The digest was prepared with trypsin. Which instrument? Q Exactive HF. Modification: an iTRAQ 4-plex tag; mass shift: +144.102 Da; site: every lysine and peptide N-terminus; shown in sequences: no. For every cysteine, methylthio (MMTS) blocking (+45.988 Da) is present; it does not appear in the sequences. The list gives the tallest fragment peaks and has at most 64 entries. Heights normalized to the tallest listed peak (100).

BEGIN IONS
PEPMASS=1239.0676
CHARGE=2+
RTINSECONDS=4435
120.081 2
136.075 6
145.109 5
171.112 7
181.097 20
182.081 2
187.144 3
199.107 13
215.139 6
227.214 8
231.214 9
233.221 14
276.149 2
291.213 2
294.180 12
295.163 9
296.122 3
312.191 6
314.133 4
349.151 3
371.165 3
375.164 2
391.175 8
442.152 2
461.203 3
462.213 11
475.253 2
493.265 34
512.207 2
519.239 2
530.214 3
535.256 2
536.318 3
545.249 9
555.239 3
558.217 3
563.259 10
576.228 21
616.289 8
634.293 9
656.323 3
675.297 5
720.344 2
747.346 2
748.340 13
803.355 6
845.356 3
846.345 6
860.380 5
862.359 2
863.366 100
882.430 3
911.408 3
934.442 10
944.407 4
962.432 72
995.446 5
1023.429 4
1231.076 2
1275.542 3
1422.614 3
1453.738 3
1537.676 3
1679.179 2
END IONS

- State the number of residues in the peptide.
  21 residues.

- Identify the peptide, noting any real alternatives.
  MDATANDVPSEFDVQGYPTLY (confidence 0.99)

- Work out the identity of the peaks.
  182.081 [y1]; 295.163 [y2]; 493.265 [y4]; 656.323 [y5]; 276.149 [b1]; 391.175 [b2]; 462.213 [b3]; 563.259 [b4]; 634.293 [b5]; 748.340 [b6]; 863.366 [b7]; 962.432 [b8]; 1422.614 [b12]; 475.253 [y4-H2O]; 545.249 [b4-H2O]; 616.289 [b5-H2O]; 845.356 [b7-H2O]; 846.345 [b7-NH3]; 720.344 [a6]; 934.442 [a8]; 171.112 [int(PT-CO)]; 181.097 [int(PT-H2O)]; 187.144 [int(TL-CO)]; 199.107 [int(PT)]; 215.139 [int(TL)]; 294.180 [int(PTL-H2O)]; 296.122 [int(PSE-H2O)]; 312.191 [int(PTL)]; 314.133 [int(PSE)]; 349.151 [int(QGY)]; 461.203 [int(PSEF)]; 576.228 [int(PSEFD)]; 675.297 [int(PSEFDV)]; 120.081 [F immonium]; 136.075 [Y immonium]; 145.109 [intact tag]

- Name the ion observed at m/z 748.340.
  For m/z 748.340, the assignment is b6: the first 6 residues (MDATAN), charge 1+.

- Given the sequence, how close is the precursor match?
  From the calculated m/z, 1239.0686, an error of -0.8 ppm follows.